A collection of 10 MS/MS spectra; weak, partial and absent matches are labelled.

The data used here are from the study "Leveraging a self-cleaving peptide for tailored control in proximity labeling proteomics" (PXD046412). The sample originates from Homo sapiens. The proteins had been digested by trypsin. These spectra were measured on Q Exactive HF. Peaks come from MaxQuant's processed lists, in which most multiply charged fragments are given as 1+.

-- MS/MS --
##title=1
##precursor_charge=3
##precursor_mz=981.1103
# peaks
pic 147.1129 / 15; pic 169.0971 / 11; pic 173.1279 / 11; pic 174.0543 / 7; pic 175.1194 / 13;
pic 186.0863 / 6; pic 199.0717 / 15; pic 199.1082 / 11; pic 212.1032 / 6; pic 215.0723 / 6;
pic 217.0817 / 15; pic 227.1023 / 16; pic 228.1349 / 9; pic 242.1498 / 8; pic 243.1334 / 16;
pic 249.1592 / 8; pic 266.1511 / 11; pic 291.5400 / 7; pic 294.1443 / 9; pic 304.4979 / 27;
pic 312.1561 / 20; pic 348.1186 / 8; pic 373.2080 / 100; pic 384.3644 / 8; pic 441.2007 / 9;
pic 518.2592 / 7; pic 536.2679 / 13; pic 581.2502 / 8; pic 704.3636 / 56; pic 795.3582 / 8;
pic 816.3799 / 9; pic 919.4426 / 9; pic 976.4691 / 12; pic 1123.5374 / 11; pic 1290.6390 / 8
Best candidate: ESLESALM[Oxidation]GTHQELEM[Oxidation]FGSQPAYPEK - high
Explained intensity: 66% | Source protein: Pleckstrin homology domain-containing family A member 6 (PLEKHA6, Q9Y2H5)
Peak assignments:
- 147.1129: y1
- 169.0971: int(PA)
- 199.0717: b2-H2O
- 199.1082: int(PE-CO)
- 217.0817: b2
- 227.1023: int(PE)
- 243.1334: int(LE)
- 312.1561: b3-H2O
- 373.2080: y3
- 441.2007: b4-H2O
- 518.2592: y4-H2O
- 536.2679: y4
- 704.3636: y6
- 919.4426: y8
- 976.4691: y9
- 1123.5374: y10

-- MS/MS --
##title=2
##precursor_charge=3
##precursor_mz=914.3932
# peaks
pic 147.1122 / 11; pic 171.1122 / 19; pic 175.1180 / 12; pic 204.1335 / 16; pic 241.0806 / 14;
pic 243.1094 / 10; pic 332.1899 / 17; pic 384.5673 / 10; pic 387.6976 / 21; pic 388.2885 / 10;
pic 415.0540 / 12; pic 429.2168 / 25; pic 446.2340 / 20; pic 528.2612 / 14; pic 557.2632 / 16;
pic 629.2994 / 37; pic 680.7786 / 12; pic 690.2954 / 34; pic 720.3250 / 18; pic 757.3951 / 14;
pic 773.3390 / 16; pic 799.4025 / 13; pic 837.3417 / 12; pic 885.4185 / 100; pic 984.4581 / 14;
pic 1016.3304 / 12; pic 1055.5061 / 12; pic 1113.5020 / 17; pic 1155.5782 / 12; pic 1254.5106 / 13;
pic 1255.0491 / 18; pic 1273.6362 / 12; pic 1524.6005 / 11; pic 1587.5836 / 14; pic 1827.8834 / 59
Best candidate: VAPYRPDQQVEEDDDFM[Oxidation]DENQGK - high
Explained intensity: 41% | Source protein: Transcription elongation factor SPT6 (SUPT6H, Q7KZ85)
Peak assignments:
- 147.1122: y1
- 171.1122: b2
- 204.1335: y2
- 332.1899: y3
- 429.2168: y4-NH3
- 446.2340: y4
- 528.2612: b9^2
- 557.2632: y5-H2O
- 629.2994: int(PYRPD)
- 690.2954: y6
- 773.3390: y7-CH4SO
- 799.4025: b7
- 837.3417: y7
- 1055.5061: b9
- 1587.5836: y13

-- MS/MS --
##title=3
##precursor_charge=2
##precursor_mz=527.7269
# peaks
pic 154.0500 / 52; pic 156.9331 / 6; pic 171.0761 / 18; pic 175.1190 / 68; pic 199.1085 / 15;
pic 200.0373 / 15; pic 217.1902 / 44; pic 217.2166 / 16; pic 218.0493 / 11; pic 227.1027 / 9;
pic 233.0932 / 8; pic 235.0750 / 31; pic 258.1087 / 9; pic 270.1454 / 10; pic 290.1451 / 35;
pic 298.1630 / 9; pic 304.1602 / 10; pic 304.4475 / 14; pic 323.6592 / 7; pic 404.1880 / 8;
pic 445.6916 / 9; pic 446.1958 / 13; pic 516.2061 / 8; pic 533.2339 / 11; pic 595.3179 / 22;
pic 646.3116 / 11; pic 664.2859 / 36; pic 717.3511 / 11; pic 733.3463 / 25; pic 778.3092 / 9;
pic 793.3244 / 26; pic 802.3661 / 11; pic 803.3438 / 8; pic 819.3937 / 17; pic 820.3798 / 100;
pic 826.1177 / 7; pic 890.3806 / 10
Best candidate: SM[Oxidation]SSLQDDR - very high
Explained intensity: 47% | Source protein: Golgin subfamily B member 1 (GOLGB1, Q14789)
Peak assignments:
- 171.0761: b2-CH4SO
- 175.1190: y1
- 235.0750: b2
- 258.1087: b3-CH4SO
- 290.1451: y2
- 323.6592: y5^2
- 516.2061: y4-NH3
- 533.2339: y4
- 646.3116: y5
- 733.3463: y6
- 802.3661: y7-H2O
- 803.3438: y7-NH3
- 820.3798: y7

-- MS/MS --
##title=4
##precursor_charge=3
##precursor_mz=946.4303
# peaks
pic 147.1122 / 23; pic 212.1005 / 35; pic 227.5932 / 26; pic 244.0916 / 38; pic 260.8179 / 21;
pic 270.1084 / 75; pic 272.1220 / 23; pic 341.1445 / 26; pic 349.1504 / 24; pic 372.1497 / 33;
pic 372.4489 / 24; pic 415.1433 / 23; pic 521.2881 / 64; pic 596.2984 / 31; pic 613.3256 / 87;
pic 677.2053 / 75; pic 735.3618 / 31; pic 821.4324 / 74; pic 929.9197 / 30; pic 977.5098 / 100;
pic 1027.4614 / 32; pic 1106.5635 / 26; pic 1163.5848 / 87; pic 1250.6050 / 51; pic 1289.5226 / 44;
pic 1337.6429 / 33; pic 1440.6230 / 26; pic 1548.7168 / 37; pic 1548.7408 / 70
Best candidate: IKDQQPDSDM[Oxidation]DPNSSGEGVNSVSSSIK - high
Explained intensity: 75% | Source protein: Transformation/transcription domain-associated protein (TRRAP, Q9Y4A5)
Peak assignments:
- 147.1122: y1
- 212.1005: int(PN)
- 244.0916: int(DQ)
- 341.1445: int(QPD)
- 372.1497: int(DQQ)
- 415.1433: int(PDSD)
- 521.2881: y5
- 596.2984: b5-NH3
- 613.3256: b5
- 677.2053: int(PDSDM[Oxidation]D)
- 821.4324: y8
- 977.5098: y10
- 1027.4614: b9
- 1106.5635: y11
- 1163.5848: y12
- 1250.6050: y13
- 1289.5226: b11
- 1337.6429: y14
- 1548.7408: y16

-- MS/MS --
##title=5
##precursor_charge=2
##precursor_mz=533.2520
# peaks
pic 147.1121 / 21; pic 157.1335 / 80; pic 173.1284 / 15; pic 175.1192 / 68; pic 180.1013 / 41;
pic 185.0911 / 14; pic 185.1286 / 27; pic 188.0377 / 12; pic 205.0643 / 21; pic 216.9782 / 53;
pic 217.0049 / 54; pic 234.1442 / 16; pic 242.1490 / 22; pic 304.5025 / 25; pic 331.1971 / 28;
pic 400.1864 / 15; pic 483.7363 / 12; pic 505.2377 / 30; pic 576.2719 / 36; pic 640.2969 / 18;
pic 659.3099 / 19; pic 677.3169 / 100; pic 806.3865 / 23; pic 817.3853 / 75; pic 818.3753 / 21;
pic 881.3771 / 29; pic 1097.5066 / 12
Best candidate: ALGM[Oxidation]TASQDR - very high
Explained intensity: 50% | Source protein: Neurabin-1 (PPP1R9A, Q9ULJ8)
Peak assignments:
- 157.1335: a2
- 175.1192: y1
- 185.1286: b2
- 205.0643: int(GM[Oxidation])
- 242.1490: b3
- 400.1864: y3-H2O
- 505.2377: y4
- 576.2719: y5
- 659.3099: y6-H2O
- 677.3169: y6
- 881.3771: y8

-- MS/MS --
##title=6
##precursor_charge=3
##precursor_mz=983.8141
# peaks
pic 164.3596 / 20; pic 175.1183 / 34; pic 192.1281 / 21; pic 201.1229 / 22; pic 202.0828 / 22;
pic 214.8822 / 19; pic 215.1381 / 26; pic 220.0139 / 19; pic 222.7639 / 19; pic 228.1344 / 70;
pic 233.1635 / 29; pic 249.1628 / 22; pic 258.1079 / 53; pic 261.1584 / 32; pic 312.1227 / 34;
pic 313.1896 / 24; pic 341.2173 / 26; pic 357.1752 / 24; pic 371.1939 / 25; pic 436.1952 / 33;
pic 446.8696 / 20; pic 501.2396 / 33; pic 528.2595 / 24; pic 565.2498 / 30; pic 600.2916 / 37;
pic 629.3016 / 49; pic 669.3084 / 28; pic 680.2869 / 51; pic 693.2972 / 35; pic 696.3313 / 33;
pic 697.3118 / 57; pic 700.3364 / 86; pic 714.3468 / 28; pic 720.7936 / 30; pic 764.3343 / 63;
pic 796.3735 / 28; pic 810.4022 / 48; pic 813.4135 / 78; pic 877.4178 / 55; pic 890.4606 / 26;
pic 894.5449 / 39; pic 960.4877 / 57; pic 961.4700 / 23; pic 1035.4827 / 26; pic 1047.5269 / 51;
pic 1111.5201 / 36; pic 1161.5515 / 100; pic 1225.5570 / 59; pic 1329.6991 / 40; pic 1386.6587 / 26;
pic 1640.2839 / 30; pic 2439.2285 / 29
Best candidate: LNSGDNLIVEEAVQELNSFLAQENM[Oxidation]R - high
Explained intensity: 47% | Source protein: E3 ubiquitin-protein ligase BRE1A (RNF20, Q5VTR2)
Peak assignments:
- 175.1183: y1
- 228.1344: b2
- 341.2173: int(NLI)
- 357.1752: int(VQE)
- 371.1939: int(QEL)
- 436.1952: y3
- 501.2396: y4-CH4SO
- 629.3016: y5-CH4SO
- 693.2972: y5
- 696.3313: b7-H2O
- 697.3118: b7-NH3
- 700.3364: y6-CH4SO
- 714.3468: b7
- 764.3343: y6
- 810.4022: b8-NH3
- 877.4178: y7
- 960.4877: y8-CH4SO
- 1047.5269: y9-CH4SO
- 1111.5201: y9
- 1225.5570: y10

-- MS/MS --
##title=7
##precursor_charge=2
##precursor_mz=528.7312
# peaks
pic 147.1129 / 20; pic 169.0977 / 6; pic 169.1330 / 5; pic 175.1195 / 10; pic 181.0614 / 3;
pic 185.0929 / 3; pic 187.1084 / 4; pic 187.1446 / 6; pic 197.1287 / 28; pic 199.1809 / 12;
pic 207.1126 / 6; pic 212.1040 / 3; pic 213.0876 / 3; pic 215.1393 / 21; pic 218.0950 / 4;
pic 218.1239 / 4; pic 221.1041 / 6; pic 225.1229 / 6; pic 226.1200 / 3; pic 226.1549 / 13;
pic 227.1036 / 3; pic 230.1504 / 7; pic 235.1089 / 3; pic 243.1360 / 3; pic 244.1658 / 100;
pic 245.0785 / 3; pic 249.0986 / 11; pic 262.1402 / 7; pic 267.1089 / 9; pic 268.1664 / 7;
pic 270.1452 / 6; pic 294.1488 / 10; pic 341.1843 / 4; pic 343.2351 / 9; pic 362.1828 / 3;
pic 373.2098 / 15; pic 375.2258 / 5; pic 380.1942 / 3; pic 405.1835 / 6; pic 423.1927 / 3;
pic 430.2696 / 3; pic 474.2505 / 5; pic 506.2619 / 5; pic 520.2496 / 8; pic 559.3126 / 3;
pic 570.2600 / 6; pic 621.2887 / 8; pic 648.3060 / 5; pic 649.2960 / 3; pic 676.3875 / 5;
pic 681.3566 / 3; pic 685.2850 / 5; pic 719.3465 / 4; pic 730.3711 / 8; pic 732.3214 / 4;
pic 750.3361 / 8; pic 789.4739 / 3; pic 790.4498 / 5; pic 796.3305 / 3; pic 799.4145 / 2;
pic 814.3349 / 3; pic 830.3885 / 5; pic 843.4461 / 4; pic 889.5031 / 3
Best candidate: ELEDFEM[Oxidation]K - very high
Explained intensity: 23% | Source protein: ATP-binding cassette sub-family F member 2 (ABCF2, Q9UG63)
Peak assignments:
- 147.1129: y1
- 215.1393: a2
- 225.1229: b2-H2O
- 230.1504: y2-CH4SO
- 243.1360: b2
- 294.1488: y2
- 405.1835: y3-H2O
- 423.1927: y3
- 506.2619: y4-CH4SO
- 570.2600: y4
- 621.2887: y5-CH4SO
- 685.2850: y5
- 750.3361: y6-CH4SO
- 796.3305: y6-H2O
- 814.3349: y6

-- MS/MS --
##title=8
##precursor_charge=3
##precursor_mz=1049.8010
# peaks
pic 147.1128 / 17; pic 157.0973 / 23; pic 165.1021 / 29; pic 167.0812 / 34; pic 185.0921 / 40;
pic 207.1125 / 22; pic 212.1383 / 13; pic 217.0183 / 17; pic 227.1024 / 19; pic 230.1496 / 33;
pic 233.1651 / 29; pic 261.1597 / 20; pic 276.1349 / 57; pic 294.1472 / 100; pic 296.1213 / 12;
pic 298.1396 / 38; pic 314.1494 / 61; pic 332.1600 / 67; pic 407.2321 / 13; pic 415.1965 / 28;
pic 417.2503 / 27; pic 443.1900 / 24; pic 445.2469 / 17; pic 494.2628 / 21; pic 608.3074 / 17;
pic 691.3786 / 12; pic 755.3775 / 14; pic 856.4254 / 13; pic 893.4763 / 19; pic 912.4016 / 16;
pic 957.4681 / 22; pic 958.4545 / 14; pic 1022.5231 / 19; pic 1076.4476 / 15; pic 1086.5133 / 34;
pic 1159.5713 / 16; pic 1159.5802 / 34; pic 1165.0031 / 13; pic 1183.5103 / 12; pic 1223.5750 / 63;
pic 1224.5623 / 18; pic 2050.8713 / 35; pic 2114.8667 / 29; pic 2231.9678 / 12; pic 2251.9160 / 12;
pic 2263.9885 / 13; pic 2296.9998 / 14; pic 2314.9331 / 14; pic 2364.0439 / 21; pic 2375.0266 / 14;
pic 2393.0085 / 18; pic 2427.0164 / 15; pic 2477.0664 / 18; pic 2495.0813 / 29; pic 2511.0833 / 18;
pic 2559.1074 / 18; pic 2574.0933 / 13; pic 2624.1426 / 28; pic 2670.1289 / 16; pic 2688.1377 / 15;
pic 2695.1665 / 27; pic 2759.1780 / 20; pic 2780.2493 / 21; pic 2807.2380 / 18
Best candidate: TPLSFTNPLHSDDSDSDERNSDGAVTQNK - low
Peak assignments:
- 147.1128: y1
- 261.1597: y2
- 2559.1074: b24
- 2759.1780: b26

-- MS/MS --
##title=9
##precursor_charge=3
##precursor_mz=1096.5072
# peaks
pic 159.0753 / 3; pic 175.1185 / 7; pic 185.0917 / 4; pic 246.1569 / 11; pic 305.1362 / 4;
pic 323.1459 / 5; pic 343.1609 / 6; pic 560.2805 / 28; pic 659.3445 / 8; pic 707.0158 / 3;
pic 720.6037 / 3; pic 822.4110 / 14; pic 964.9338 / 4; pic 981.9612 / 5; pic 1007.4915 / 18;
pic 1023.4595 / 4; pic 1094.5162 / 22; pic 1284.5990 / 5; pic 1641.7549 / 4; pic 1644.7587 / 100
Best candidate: SPM[Oxidation]CNQPSINKATITGSWM[Oxidation]ELNPYTLLDM - very low; alternatively SPMCNQPSINKATITGSWM[Oxidation]ELNPYTLLDM[Oxidation] - very low; alternatively SPM[Oxidation]CNQPSINKATITGSWMELNPYTLLDM[Oxidation] - very low
The site of the modification is ambiguous.
Peak assignments for the leading candidate:
- 185.0917: b2
- 1641.7549: b16-H2O

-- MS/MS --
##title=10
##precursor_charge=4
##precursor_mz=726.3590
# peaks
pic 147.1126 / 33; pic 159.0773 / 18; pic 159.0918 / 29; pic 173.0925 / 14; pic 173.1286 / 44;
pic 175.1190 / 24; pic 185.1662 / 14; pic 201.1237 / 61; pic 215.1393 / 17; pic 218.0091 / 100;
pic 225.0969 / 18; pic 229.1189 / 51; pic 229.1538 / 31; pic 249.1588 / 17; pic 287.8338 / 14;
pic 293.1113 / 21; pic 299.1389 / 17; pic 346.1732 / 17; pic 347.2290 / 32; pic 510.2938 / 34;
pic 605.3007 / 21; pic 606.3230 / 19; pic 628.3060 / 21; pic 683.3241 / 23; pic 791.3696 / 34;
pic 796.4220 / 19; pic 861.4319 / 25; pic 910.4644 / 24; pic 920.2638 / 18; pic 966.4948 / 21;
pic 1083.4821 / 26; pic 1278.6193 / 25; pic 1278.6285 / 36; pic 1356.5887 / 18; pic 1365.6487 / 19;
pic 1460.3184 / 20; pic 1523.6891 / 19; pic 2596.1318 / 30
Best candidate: WPGSSLYYEVEILSHDSTSQLYTVK - high
Explained intensity: 40% | Source protein: Delta(14)-sterol reductase LBR (LBR, Q14739)
Peak assignments:
- 147.1126: y1
- 159.0918: Imm-W
- 229.1538: y2-NH3
- 347.2290: y3
- 510.2938: y4
- 628.3060: b6
- 683.3241: y12^2
- 791.3696: b7
- 796.4220: y14^2
- 910.4644: y16^2
- 966.4948: y17-NH3^2
- 1083.4821: b9
- 1278.6193: b22^2
- 1278.6285: y11
- 1365.6487: y12